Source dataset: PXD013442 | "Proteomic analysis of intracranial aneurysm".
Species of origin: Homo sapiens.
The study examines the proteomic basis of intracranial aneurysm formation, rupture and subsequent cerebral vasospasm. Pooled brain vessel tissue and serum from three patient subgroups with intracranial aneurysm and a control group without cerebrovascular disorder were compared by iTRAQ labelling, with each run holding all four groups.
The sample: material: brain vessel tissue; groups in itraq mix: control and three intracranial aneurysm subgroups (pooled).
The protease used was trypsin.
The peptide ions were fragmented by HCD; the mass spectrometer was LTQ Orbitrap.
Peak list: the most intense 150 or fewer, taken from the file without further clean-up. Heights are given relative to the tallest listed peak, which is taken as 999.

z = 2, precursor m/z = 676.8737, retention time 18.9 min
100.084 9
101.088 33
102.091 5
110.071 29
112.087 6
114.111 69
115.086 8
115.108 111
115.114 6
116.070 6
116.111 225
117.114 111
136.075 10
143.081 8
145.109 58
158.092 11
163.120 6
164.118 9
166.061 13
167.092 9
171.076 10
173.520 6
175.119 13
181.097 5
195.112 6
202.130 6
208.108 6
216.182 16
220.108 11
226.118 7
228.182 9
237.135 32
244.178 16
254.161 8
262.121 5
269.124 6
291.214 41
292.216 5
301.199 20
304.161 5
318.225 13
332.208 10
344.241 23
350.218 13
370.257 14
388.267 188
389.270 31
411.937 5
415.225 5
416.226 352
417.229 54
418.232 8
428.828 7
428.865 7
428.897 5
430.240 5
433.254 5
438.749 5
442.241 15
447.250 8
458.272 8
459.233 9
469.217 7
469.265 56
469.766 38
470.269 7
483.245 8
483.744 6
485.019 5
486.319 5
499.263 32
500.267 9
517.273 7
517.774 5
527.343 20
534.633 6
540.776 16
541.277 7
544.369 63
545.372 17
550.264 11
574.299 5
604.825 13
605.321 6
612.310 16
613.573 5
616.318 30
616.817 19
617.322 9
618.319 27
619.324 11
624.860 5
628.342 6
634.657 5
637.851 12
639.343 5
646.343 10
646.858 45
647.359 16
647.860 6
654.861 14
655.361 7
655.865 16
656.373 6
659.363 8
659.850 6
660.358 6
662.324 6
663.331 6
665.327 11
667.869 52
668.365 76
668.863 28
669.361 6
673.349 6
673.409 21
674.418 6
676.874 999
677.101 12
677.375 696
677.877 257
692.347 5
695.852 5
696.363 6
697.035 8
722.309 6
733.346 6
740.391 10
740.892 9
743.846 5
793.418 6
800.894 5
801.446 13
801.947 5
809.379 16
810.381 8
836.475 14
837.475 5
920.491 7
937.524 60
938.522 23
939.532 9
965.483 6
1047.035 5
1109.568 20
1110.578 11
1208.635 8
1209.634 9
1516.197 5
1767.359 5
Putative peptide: [iTRAQ4plex]-VGDTYERPK[iTRAQ4plex] [0.99]
PTMs: an iTRAQ 4-plex tag on the N-terminus and an iTRAQ 4-plex tag on K9; Chemical formula: C54[13C]6H97N15[15N]2O18; Precursor mass error: -0.8 ppm; Bonds covered: 8 of 8; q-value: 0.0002; Protein match: Fibronectin (FN1, P02751); Organism: Homo sapiens; Order taken from the database: none
Fragment annotation: 112.087 is imm. R-NH3 | 114.111 is reporter ion | 115.108 is reporter ion | 115.114 is reporter ion | 116.111 is reporter ion | 117.114 is reporter ion | 136.075 is imm. Y | 145.109 is tag ion | 216.182 is a1 | 244.178 is b1 | 254.161 is internal-RP | 291.214 is y1 | 292.216 is y1 isotope | 301.199 is b2 | 370.257 is y2-H2O | 388.267 is y2 | 389.270 is y2 isotope | 416.226 is b3 | 417.229 is b3 isotope | 418.232 is b3 2nd isotope | 469.265 is y6^2+ | 469.766 is y6^2+ isotope | 470.269 is y6^2+ 2nd isotope | 483.245 is b7^2+ | 483.744 is b7^2+ isotope | 499.263 is b4-H2O | 500.267 is b4-H2O isotope | 517.273 is b4 | 527.343 is y3-NH3 | 544.369 is y3 | 545.372 is y3 isotope | 550.264 is internal-TYER | 662.324 is b5-H2O | 667.869 is precursor-H2O^2+ | 668.365 is precursor-NH3^2+ | 668.863 is precursor-NH3^2+ isotope | 669.361 is precursor-NH3^2+ 2nd isotope | 673.409 is y4 | 674.418 is y4 isotope | 676.874 is precursor^2+ | 677.375 is precursor^2+ isotope | 677.877 is precursor^2+ 2nd isotope | 809.379 is b6 | 810.381 is b6 isotope | 836.475 is y5 | 837.475 is y5 isotope | 920.491 is y6-NH3 | 937.524 is y6 | 938.522 is y6 isotope | 939.532 is y6 2nd isotope | 965.483 is b7 | 1109.568 is y8 | 1110.578 is y8 isotope